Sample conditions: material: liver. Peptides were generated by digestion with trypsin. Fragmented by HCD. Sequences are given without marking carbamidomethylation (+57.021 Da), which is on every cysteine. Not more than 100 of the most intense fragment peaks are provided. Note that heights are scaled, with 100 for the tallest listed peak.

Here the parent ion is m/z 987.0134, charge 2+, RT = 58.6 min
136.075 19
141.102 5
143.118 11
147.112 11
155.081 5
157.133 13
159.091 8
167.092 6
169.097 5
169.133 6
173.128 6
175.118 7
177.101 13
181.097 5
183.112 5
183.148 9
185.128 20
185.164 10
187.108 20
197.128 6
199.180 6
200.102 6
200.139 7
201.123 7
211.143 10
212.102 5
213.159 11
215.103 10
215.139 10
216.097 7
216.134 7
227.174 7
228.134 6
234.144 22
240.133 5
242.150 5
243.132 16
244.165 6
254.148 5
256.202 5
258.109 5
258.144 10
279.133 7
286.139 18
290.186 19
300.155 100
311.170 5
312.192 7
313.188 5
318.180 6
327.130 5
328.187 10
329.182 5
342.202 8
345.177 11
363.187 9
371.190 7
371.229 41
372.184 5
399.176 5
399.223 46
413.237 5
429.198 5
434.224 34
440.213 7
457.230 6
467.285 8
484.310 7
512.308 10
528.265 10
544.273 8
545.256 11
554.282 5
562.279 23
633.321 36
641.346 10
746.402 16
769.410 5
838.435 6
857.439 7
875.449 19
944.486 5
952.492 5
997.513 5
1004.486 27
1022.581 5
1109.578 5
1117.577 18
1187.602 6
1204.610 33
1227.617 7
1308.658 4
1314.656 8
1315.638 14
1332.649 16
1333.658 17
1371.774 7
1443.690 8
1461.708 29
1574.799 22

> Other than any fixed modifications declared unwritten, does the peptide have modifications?
No modification to report.

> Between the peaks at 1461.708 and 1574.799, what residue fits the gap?
The peaks are 113.091 apart, matching leucine or isoleucine (L/I) with residue mass 113.084.

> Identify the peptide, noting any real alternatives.
LADVLEQSLEELAQAESK (90%)

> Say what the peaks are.
147.11 (y1); 234.14 (y2); 363.19 (y3); 434.22 (y4); 562.28 (y5); 633.32 (y6); 746.40 (y7); 875.45 (y8); 1004.49 (y9); 1117.58 (y10); 1204.61 (y11); 1332.65 (y12); 1461.71 (y13); 1574.80 (y14); 185.13 (b2); 300.16 (b3); 399.22 (b4); 512.31 (b5); 641.35 (b6); 769.41 (b7); 1227.62 (b11); 216.13 (y2-H2O); 345.18 (y3-H2O); 544.27 (y5-H2O); 545.26 (y5-NH3); 857.44 (y8-H2O); 1314.66 (y12-H2O); 1315.64 (y12-NH3); 1443.69 (y13-H2O); 838.44 (b8-H2O); 952.49 (b9-NH3); 157.13 (a2); 371.23 (a4); 484.31 (a5); 173.13 (int SL-CO); 183.11 (int SL-H2O); 185.16 (int VL-CO); 187.11 (int DV-CO); 200.10 (int AQ); 201.12 (int SL); 213.16 (int VL); 215.10 (int DV); 215.14 (int LE-CO); 216.10 (int QS); 243.13 (int LE); 258.11 (int EQ); 286.14 (int ADV); 311.17 (int QSL-H2O); 313.19 (int LAQ); 328.19 (int DVL); 329.18 (int QSL); 342.20 (int VLE); 371.19 (int LEQ); 457.23 (int DVLE); 1333.66 (y12 13C)

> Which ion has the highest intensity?
The peak at m/z 300.155 belongs to b3, i.e. the first 3 residues (LAD), charge 1+.

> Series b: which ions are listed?
b2, b3, b4, b5, b6, b7 and b11.

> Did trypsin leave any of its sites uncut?
No missed cleavages.

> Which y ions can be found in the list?
y1, y2, y3, y4, y5, y6, y7, y8, y9, y10, y11, y12, y13 and y14.